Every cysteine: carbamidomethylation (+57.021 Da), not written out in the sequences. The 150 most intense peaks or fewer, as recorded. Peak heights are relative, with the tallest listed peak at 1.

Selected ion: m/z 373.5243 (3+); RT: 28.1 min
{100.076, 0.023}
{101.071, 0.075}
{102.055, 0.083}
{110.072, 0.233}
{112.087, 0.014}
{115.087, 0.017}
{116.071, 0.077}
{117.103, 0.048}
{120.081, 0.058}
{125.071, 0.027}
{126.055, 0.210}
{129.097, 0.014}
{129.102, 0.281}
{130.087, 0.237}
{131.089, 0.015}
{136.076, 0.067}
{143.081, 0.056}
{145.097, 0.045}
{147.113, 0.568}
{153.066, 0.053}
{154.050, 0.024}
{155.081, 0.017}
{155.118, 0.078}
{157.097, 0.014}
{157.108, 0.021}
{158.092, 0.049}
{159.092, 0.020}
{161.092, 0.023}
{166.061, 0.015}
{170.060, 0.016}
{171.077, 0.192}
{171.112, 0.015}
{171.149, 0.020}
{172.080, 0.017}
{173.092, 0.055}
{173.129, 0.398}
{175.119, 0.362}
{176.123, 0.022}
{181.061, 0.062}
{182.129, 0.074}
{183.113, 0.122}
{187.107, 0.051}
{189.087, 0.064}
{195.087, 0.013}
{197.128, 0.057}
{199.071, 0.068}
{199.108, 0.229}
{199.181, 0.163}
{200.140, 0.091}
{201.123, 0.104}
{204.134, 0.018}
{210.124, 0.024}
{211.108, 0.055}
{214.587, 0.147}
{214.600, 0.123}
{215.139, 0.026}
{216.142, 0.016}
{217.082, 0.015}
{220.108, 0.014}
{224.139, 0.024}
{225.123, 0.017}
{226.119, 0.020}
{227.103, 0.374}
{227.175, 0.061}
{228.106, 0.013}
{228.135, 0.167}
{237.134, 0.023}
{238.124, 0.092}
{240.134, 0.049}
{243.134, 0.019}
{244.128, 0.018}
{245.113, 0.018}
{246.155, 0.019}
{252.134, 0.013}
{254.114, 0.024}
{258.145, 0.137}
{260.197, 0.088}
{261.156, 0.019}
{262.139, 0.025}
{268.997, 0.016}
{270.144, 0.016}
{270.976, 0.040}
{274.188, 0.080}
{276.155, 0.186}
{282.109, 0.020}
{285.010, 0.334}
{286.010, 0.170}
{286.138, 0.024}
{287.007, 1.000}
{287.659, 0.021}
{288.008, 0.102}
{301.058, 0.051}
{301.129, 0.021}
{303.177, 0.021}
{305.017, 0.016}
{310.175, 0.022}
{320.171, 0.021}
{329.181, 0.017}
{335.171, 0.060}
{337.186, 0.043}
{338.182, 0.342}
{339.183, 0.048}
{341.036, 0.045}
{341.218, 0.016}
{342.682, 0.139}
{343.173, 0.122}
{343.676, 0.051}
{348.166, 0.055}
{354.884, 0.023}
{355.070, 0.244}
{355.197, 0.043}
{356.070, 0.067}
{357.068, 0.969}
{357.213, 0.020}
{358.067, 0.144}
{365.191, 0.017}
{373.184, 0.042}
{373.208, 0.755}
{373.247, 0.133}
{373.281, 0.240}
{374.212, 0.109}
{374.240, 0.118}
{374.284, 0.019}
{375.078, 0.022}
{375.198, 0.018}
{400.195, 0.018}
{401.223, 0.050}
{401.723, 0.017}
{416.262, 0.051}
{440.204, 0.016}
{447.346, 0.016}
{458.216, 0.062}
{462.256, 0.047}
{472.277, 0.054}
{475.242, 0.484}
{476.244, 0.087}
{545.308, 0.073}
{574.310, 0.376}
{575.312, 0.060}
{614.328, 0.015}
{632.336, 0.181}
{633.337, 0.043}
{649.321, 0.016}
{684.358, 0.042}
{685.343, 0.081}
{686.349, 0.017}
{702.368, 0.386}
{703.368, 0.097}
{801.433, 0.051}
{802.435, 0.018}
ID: ESTVQVHYR
Conf.: firm
Elemental formula: C48H75N15O16
Share of listed intensity explained: 24%
Cleavages seen: 7 of 8
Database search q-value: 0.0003
Source protein: T-cell surface glycoprotein CD3 delta chain (CD3D, P04234)
Position in protein: 83-91
Residues whose order the peaks leave open: E1-S2
Assignments: 175.119: y1; 338.182: y2; 475.242: y3; 238.124: y3^2; 574.310: y4; 287.659: y4^2; 702.368: y5; 801.433: y6; 401.223: y6^2; 217.082: b2; 157.108: y1-H2O; 158.092: y1-NH3; 320.171: y2-H2O; 458.216: y3-NH3; 685.343: y5-NH3; 343.173: y5-NH3^2; 199.071: b2-H2O; 102.055: a1; 189.087: a2; 329.181: int. TVQ; 365.191: int. QVH; 400.195: int. VHY; 101.071: immonium Q; 110.072: immonium H; 112.087: immonium R-NH3; 136.076: immonium Y; 176.123: y1 13C; 339.183: y2 13C; 343.676: y5-NH3^2 13C; 401.723: y6^2 13C; 476.244: y3 13C; 575.312: y4 13C; 686.349: y5-NH3 13C; 703.368: y5 13C; 802.435: y6 13C

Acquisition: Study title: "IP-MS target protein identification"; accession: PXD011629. Recorded for this sample: material: SDS-PAGE gel band of immunoprecipitate; treatment: immunoprecipitation with monoclonal antibody; extract: antibody pull-down, in-gel digest. enzyme=trypsin. MS2 fragmentation method: HCD.